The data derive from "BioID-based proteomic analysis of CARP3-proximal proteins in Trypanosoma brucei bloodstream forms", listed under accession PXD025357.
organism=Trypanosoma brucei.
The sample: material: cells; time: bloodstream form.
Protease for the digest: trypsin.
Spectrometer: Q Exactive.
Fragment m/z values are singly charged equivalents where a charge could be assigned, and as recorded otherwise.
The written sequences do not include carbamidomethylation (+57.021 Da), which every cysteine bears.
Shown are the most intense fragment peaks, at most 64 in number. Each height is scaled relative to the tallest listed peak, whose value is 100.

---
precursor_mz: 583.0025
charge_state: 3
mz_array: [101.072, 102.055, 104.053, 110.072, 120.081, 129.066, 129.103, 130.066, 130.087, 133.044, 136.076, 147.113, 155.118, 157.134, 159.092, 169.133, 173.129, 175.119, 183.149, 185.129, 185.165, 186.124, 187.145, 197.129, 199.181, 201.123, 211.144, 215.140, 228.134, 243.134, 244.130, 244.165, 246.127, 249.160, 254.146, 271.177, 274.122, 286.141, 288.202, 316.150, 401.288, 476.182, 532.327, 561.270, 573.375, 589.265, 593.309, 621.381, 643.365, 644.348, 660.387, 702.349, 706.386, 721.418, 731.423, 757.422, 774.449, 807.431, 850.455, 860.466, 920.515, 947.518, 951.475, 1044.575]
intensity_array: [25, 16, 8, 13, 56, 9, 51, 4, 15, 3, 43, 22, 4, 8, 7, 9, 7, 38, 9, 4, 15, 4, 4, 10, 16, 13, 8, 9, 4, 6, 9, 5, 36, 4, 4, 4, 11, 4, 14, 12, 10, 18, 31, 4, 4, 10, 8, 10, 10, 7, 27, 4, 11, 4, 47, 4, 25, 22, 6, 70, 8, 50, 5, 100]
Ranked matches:
#1 LKYALNALEAQMILR [0.99]
Mods: none | Calculated monoisotopic mass: 1745.9862 Da | Precursor mass error: -0.3 ppm | Matched intensity: 48% | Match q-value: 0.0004
Fragment annotation:
175.119 y1+
288.202 y2+
401.288 y3+
532.327 y4+
660.387 y5+
731.423 y6+
860.466 y7+
1044.575 y9+
774.449 b7+
271.177 y2-NH3+
643.365 y5-NH3+
757.422 b7-NH3+
157.134 internal AL-CO
185.129 internal AL
215.140 internal LE-CO
228.134 internal LN
243.134 internal LE
101.072 immonium Q
102.055 immonium E
104.053 immonium M
136.076 immonium Y